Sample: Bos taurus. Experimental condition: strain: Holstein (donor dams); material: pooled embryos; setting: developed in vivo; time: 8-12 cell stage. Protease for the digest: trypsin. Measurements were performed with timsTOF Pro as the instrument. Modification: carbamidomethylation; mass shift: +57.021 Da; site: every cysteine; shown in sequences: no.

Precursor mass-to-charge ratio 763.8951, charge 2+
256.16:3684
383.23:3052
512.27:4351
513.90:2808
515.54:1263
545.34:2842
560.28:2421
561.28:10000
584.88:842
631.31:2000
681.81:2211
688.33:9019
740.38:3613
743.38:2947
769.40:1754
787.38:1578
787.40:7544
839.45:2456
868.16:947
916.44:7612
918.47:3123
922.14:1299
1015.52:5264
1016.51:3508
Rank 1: [Acetyl]-AAVVEVEVGAGAAGER (0.90)
Chemical formula: C64H107N19O24
Calculated mass: 1525.7736 Da
Bonds covered: 7 of 15
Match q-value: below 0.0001
Taxon: Bos taurus
Order taken from the database: A1-V4, G11-R16
Assigned peaks: 560.28 [y6], 631.31 [y7], 688.33 [y8], 787.40 [y9], 916.44 [y10], 1015.52 [y11], 383.23 [b4], 512.27 [b5], 740.38 [b7], 839.45 [b8], 769.40 [y9-H2O], 256.16 [a3]